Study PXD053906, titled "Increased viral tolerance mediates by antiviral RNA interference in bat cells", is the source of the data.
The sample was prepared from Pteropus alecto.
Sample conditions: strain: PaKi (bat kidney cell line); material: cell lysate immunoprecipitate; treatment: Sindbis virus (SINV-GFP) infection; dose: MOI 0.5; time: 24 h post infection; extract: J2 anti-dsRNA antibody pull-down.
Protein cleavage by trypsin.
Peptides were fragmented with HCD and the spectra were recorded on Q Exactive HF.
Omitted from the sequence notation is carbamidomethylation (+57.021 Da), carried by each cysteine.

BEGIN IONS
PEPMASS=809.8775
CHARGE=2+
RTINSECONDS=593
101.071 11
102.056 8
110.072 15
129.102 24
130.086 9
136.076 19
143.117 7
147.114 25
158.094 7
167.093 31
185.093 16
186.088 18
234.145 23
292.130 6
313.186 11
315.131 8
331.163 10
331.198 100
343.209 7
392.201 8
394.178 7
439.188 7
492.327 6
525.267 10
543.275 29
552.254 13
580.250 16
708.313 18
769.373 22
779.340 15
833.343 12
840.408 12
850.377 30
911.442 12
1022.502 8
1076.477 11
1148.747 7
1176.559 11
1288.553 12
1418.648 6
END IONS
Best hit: NAEQHQAAPEPDPSK [confident]
Modified residues: none; Formula: C67H103N21O26; Theoretical neutral mass: 1617.7383 Da; Precursor error: +1.3 ppm; Share of listed intensity explained: 79%; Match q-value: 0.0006; Neutral mass: 1617.740 Da
Ion assignments:
147.114 y1
234.145 y2
331.198 y3
543.275 y5
769.373 y7
840.408 y8
911.442 y9
1176.559 y11
186.088 b2
315.131 b3
580.250 b5
708.313 b6
779.340 b7
850.377 b8
1076.477 b10
1288.553 b12
129.102 y1-H2O
130.086 y1-NH3
313.186 y3-H2O
525.267 y5-H2O
833.343 b8-NH3
158.094 a2
552.254 a5
185.093 internal PS
101.071 imm. Q
102.056 imm. E
110.072 imm. H